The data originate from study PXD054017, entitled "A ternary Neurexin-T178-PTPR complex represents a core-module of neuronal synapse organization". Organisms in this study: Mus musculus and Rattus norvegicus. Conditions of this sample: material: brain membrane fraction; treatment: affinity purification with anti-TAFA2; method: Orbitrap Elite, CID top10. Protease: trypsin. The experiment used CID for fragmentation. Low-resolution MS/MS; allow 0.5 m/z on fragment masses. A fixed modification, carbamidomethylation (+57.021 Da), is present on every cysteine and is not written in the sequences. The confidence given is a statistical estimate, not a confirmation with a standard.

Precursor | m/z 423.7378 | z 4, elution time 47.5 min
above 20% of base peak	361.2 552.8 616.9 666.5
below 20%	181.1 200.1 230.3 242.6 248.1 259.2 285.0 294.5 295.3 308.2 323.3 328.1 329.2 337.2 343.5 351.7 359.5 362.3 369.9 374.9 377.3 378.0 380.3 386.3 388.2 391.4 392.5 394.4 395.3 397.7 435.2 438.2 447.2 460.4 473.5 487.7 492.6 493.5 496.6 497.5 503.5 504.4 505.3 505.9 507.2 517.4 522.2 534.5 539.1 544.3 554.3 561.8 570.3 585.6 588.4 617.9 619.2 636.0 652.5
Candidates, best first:
- KMYFIQHGVAGVITK [99%]
Modified residues: none
Molecular formula: C79H126N20O19S
Calculated monoisotopic mass: 1690.9229 Da
Error: -0.5 ppm
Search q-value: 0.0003
Fragment matches: 248.1 -> y2, 361.2 -> y3, 362.3 -> y3 isotope, 460.4 -> y4, 496.6 -> y10-H2O 2+, 505.3 -> y10 2+, 517.4 -> y5, 552.8 -> b9 2+ or y11-H2O 2+, 561.8 -> y11 2+, 570.3 -> b4, 588.4 -> y6, 616.9 -> b11 2+, 666.5 -> b12 2+